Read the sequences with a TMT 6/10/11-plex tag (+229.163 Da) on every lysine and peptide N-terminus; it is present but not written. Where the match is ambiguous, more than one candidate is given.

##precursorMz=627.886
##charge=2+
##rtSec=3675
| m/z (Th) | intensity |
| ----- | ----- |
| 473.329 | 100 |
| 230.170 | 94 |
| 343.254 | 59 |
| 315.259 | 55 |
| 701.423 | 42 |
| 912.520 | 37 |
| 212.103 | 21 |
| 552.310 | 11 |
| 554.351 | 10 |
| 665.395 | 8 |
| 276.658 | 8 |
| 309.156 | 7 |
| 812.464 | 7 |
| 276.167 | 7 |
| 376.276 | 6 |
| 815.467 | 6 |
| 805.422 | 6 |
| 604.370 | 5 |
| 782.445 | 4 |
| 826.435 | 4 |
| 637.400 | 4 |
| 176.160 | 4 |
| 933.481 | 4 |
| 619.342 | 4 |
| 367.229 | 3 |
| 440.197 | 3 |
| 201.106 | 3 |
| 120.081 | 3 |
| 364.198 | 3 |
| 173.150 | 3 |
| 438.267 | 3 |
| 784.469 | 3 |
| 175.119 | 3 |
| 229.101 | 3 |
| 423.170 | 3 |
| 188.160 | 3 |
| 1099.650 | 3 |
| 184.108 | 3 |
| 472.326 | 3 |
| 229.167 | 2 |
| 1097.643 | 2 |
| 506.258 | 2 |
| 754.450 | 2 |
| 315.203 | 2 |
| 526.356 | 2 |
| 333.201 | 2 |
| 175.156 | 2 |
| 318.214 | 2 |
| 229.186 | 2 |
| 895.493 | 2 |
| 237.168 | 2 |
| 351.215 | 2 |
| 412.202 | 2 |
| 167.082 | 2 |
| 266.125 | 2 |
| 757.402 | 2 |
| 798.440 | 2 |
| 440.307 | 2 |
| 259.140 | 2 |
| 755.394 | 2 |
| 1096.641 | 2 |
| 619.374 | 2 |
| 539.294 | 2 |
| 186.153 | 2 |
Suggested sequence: IPNPMPK
ID confidence: almost certain
Not ruled out: none in contention
Modifications: only the fixed ones
Intensity explained: 78%
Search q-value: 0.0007
Organism: Drosophila melanogaster
Stretches of unproven order: none
Peak annotations:
y1: 376.276
y2: 473.329
y3: 604.370
y4: 701.423
y4^2: 351.215
y5: 815.467
y6: 912.520
b1: 343.254
b2: 440.307
b3: 554.351
b5: 782.445
y5-17: 798.440
y6-17: 895.493
a1: 315.259
a3: 526.356
a5: 754.450
p-17^2: 619.374
internal PN-28: 184.108
internal PM-28: 201.106
internal PN: 212.103
internal PM: 229.101
internal PNP: 309.156
internal PNPM: 440.197
whole tag: 230.170
Probably co-isolated: HANLFHQWLTETR/3 at m/z 628.00, with y1 175.119, y2 276.167, b2 438.267, y4 506.258, b3 552.310, y5 619.342, b4 665.395, y6 805.422, b5 812.464, y7 933.481

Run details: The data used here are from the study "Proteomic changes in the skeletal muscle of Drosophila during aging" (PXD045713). The sample is from Drosophila melanogaster. Sample conditions: run type: fraction series; strain: w1118; material: thorax (skeletal muscle), male; mixed conditions: age 1 week and 8 weeks; fraction: 7. For digestion, trypsin was used. The peptide ions were fragmented by HCD; the mass spectrometer was Orbitrap Fusion.